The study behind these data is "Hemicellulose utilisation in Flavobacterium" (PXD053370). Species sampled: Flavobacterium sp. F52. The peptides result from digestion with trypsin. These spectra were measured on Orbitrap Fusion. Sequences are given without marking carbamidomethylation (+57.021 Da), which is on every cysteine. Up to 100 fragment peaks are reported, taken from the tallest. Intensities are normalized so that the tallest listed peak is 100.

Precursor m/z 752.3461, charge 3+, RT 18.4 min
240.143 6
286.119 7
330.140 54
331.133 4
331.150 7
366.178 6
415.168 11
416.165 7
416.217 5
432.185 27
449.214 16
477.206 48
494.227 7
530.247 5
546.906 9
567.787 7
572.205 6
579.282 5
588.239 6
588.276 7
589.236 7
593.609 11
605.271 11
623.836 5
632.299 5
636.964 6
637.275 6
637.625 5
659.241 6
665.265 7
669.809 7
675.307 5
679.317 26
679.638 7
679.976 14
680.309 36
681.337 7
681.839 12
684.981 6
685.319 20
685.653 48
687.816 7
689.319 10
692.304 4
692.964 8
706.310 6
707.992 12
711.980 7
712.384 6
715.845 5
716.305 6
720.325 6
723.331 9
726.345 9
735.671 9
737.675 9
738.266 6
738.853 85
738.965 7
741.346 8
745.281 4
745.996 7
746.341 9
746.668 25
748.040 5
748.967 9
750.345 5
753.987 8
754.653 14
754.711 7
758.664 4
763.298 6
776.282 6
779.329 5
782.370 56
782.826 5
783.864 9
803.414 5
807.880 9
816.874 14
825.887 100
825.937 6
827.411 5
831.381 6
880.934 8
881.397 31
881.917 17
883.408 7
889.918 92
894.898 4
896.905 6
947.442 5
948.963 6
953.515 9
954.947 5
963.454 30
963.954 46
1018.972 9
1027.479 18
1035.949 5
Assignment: SNQFQSSNDLSN[+0.9840]TTAVNDRR 0.35; SNQFQSSN[+0.9840]DLSNTTAVNDRR 0.25; SNQFQSSNDLSNTTAVN[+0.9840]DRR 0.25
Fragment assignments (first sequence): {"330.140": "b3", "449.214": "a4", "477.206": "b4", "567.787": "y10²⁺", "588.239": "b5-NH3", "605.271": "b5", "681.839": "y12²⁺", "685.319": "y18³⁺", "685.653": "y18³⁺ iso1", "692.304": "b6", "712.384": "y6-H2O", "738.853": "y13²⁺", "746.341": "parent-H2O³⁺", "746.668": "parent-NH3³⁺", "779.329": "b7", "782.370": "y14²⁺", "816.874": "y15-H2O²⁺", "825.887": "y15²⁺", "881.397": "y16-NH3²⁺", "889.918": "y16²⁺", "954.947": "y17-NH3²⁺", "963.454": "y17²⁺", "963.954": "y17²⁺ iso1", "1018.972": "y18-NH3²⁺", "1027.479": "y18²⁺"}